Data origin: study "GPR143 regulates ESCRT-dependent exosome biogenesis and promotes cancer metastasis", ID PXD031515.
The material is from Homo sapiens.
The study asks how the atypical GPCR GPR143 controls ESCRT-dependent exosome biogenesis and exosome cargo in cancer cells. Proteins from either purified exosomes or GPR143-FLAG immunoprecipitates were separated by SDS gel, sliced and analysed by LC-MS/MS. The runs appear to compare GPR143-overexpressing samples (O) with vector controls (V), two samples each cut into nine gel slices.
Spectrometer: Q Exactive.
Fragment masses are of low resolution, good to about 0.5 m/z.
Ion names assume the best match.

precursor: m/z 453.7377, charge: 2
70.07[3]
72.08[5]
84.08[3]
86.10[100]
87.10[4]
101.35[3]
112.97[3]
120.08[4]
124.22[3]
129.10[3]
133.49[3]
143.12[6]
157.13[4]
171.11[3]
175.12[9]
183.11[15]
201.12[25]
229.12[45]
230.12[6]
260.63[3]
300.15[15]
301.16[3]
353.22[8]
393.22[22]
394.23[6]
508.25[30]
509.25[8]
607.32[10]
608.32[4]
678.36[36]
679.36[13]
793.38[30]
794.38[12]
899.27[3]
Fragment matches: 86.10 is Imm-L/I; 120.08 is Imm-F; 157.13 is y1-H2O; 175.12 is y1; 201.12 is a2; 229.12 is b2; 300.15 is b3; 393.22 is y3; 394.23 is y3 M+1; 607.32 is y5; 608.32 is y5 M+1; 678.36 is y6; 679.36 is y6 M+1
Call: [Acetyl]-EGALTAFR, probability 95%
Modified residues: acetylation on the N-terminus
Chemical formula: C40H63N11O13
Theoretical neutral mass: 905.4607 Da
Share of listed intensity explained: 65%
Cleavages seen: 4 of 7
Protein: 26S proteasome non-ATPase regulatory subunit 6 (PSMD6, Q15008)
Organism: Homo sapiens
Observed mass: 905.461 Da
Stretches of unproven order: E1-G2, L4-T5, A6-F7